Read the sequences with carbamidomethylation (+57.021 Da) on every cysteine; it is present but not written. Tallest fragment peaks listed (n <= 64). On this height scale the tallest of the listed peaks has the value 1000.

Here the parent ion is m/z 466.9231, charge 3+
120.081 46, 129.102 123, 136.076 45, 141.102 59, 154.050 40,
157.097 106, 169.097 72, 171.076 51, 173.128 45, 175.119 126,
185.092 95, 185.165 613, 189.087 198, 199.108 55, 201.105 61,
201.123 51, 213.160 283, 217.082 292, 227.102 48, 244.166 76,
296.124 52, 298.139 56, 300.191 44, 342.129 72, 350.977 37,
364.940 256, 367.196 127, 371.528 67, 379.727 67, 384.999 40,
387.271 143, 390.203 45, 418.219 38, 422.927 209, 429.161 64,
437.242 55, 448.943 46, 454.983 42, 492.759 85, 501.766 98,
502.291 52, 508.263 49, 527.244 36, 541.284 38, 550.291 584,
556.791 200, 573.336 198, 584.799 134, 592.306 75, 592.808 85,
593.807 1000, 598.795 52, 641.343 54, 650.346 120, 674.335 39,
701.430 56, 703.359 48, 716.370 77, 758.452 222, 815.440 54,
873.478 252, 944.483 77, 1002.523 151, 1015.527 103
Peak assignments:
  175.119 y1
  387.271 y3
  573.336 y5
  701.430 y6
  758.452 y7
  379.727 y7^2+
  873.478 y8
  437.242 y8^2+
  1002.523 y9
  501.766 y9^2+
  550.291 y10^2+
  367.196 y10^3+
  593.807 y11^2+
  650.346 y12^2+
  213.160 b2
  300.191 b3
  492.759 y9-H2O^2+
  541.284 y10-H2O^2+
  584.799 y11-H2O^2+
  641.343 y12-H2O^2+
  185.165 a2
  157.097 int(SP-CO)
  173.128 int(LS-CO)
  185.092 int(SP)
  199.108 int(PE-CO)
  201.123 int(LS)
  227.102 int(PE)
  342.129 int(PED)
  429.161 int(SPED)
  527.244 int(PEDGK)
Proposed sequence: VLSPEDGKADIVR (confident, 99%)
Modifications: none
Formula: C60H103N17O21
Monoisotopic mass: 1397.7514 Da
Matched intensity: 64%
Order not shown by the fragments: A9-D10, I11-V12

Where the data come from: The sample originates from Homo sapiens. The peptides come from proteins digested with trypsin. Fragmentation method: HCD.